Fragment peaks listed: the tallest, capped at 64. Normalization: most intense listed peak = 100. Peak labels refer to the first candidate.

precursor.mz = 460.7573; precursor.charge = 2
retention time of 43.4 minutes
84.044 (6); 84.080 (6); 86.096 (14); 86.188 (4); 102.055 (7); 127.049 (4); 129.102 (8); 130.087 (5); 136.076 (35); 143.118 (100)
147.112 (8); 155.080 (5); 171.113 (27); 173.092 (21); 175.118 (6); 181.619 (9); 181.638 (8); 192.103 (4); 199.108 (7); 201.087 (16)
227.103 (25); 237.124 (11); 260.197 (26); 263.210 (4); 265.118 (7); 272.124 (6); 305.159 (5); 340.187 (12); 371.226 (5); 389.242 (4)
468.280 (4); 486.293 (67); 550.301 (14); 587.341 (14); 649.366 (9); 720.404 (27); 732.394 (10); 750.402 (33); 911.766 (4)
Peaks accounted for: {"147.11": "y1 +K", "260.20": "y2 +L", "389.24": "y3 +E", "486.29": "y4 +P", "587.34": "y5 +T", "750.40": "y6 +Y", "171.11": "b2 +AV", "129.10": "y1-H2O", "130.09": "y1-NH3", "371.23": "y3-H2O", "468.28": "y4-H2O", "732.39": "y6-H2O", "143.12": "a2", "199.11": "internal TP", "227.10": "internal PE", "237.12": "internal YT-CO", "265.12": "internal YT", "340.19": "internal PEL", "84.04": "E-H2O immonium", "84.08": "K-NH3 immonium", "86.10": "L/I immonium", "102.06": "E immonium", "136.08": "Y immonium"}
Peptide call: AVYTPELK (prob. 0.99)
Mods: none | Formula: C43H69N9O13 | Theoretical neutral mass: 919.5015 Da | Precursor mass error: -1.6 ppm | Explained intensity: 75% | Cleavages seen: 6 of 7 | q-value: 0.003 | Order not fixed by the main ion series: A1-V2

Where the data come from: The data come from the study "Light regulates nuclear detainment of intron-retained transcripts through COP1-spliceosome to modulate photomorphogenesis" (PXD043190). Species of origin: Arabidopsis thaliana. Sample details: genotype: DCS1 overexpression (YFP tag); treatment: immunoprecipitation bait DCS1 (YFP tag). Proteins were proteolysed with trypsin. Instrument: Orbitrap Fusion; fragmentation: HCD.